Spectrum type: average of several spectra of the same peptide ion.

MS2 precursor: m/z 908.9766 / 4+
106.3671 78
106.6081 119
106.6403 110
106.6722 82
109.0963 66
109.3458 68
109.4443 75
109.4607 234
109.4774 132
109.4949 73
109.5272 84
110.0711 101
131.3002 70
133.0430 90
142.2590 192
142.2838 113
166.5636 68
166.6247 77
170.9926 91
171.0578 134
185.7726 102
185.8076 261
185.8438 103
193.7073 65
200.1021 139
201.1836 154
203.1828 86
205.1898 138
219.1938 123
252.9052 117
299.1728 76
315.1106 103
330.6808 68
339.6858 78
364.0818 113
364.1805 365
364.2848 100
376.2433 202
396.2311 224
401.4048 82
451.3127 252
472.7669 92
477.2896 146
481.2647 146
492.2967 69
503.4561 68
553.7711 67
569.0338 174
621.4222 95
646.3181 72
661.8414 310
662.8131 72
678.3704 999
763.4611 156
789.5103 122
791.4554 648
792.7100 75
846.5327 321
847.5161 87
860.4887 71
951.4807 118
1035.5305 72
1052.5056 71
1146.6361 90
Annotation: 451.3127: y1 +K(itraq8); 621.4222: y3 +GL; 789.5103: y5 +PA; 846.5327: y6 +G; 492.2967: y7^2 +H; 1146.6361: y8 +Y; 376.2433: b1 +(itraq8)-A; 477.2896: b2 +T; 678.3704: b4 +SN; 791.4554: b5 +I; 951.4807: b6 +C(cam); 1052.5056: b7 +T; 1035.5305: b7-17; 763.4611: a5; 299.1728: LAN internal; 110.0711: imm H; 133.0430: imm C(cam)
Assignment: (itraq8)-ATSNIC(cam)TAQALLANMAAM(ox)YAVYHGPAGLK(itraq8), probability 45%; else (itraq8)-ATSNIC(cam)TAQALLANM(ox)AAMYAVYHGPAGLK(itraq8), probability 45%
The peaks do not settle the modification site.

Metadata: This one is from Arabidopsis thaliana. The peptide ions were fragmented by HCD.